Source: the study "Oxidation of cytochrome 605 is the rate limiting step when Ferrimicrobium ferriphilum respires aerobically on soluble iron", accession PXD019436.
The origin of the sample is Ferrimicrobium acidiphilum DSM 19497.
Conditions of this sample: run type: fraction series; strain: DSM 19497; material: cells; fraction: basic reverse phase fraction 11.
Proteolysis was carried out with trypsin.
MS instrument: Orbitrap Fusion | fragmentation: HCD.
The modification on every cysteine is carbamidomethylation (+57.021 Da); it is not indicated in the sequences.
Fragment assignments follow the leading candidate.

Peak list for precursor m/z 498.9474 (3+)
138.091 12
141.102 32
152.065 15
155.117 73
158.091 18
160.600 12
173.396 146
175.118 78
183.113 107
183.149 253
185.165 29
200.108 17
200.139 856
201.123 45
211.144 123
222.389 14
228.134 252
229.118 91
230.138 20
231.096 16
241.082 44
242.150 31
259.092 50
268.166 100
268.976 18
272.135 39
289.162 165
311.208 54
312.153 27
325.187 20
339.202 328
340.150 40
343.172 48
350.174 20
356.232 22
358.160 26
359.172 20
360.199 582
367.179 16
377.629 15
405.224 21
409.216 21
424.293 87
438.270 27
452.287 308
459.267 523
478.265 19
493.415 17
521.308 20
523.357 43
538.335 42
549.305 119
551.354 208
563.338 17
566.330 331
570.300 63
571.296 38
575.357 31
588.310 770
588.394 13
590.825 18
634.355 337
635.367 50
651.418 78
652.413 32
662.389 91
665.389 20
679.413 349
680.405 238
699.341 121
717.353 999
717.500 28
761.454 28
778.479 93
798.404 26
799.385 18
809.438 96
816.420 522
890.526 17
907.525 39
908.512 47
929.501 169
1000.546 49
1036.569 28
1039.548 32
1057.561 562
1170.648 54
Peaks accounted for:
y_1-NH3	158.091
y_1	175.118
int(LP-CO)	183.149
a_2	200.139
int(VE-CO)	201.123
int(LP)	211.144
b_2	228.134
int(VE)	229.118
y_4²⁺	230.138
int(EE-CO)	231.096
int(EE-H2O)	241.082
int(IGA)	242.150
int(EE)	259.092
int(PIG)	268.166
y_2-NH3	272.135
y_2	289.162
b_3	325.187
int(PIGA)	339.202
int(VEE-H2O)	340.150
y_3-NH3	343.172
y_6-H2O²⁺	350.174
int(VEE)	358.160
y_3	360.199
b_4	438.270
int(PIGAI)	452.287
y_4	459.267
b_5-NH3	478.265
a_6	538.335
b_6-NH3	549.305
int(PIGAIV)	551.354
b_6	566.330
y_5-H2O	570.300
y_5	588.310
y_12²⁺	634.355
a_7	651.418
b_7-NH3	662.389
b_7	679.413
y_6-H2O	699.341
y_6	717.353
b_8-NH3	761.454
b_8	778.479
y_7-H2O	798.404
y_7	816.420
b_9	907.525
y_8	929.501
y_9	1000.546
b_10	1036.569
y_10-H2O	1039.548
y_10	1057.561
y_11	1170.648
Sequence: NLPIGAIVEEVANR
Conf.: 0.99
Other candidates: none
Modified residues: none; Precursor error: +0.1 ppm; Explained intensity: 86%; Bonds covered: 12 of 13; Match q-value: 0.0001; Organism: Ferrimicrobium acidiphilum; Precursor neutral mass: 1493.820 Da; Order taken from the database: N1-L2